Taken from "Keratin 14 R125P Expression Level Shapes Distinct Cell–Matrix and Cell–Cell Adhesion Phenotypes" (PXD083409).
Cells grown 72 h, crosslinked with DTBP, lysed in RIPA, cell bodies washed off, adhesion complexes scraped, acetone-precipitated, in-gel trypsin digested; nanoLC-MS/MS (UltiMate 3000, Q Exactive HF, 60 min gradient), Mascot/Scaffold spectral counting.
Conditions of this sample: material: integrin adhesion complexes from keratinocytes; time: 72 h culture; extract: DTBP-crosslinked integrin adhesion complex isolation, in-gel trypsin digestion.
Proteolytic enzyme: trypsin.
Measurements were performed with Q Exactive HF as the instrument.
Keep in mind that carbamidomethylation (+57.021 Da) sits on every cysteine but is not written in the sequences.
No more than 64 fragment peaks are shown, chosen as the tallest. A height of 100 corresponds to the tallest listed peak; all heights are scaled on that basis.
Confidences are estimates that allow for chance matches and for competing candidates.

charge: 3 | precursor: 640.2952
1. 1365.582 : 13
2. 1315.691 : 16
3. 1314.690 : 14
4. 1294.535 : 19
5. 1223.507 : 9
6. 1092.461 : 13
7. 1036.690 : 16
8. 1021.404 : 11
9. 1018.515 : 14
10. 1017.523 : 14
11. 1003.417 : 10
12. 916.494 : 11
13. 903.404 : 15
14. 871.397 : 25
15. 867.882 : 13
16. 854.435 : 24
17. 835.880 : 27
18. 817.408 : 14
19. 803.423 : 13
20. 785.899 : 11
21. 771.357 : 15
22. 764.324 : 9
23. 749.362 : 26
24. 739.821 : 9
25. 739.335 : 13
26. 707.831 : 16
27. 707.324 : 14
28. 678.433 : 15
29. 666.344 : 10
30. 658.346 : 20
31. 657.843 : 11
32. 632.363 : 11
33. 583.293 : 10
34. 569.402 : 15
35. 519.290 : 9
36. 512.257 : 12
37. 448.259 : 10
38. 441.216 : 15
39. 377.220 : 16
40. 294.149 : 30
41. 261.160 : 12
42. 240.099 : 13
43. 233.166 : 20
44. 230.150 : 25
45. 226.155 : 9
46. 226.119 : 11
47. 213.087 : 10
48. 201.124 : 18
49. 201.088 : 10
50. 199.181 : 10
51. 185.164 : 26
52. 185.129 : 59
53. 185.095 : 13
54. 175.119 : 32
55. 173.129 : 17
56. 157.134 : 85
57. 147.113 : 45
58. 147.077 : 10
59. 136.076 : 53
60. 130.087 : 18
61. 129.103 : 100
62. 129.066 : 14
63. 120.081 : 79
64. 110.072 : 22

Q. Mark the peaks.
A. 147.113 = y1+ +K, 294.149 = y2+ +M(ox), 441.216 = y3+ +F, 512.257 = y4+ +A, 583.293 = y5+ +A, 739.335 = y12++, 867.882 = y14++ +EQ, 903.404 = y15++ +A, 185.129 = b2+ +LA, 739.821 = b13++, 129.103 = y1-H2O+, 130.087 = y1-NH3+, 230.150 = y2-CH4SO+, 377.220 = y3-CH4SO+, 448.259 = y4-CH4SO+, 519.290 = y5-CH4SO+, 707.324 = y12-CH4SO++, 835.880 = y14-CH4SO++, 871.397 = y15-CH4SO++, 157.134 = a2+, 120.081 = imm. F, 136.076 = imm. Y, 707.831 = y12-CH4SO++ M+1

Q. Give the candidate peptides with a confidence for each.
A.
  LAEQAERYEDMAAFM(ox)K (prob. 0.99)

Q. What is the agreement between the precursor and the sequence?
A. The m/z should be 640.2940 in theory, so the error is +1.9 ppm.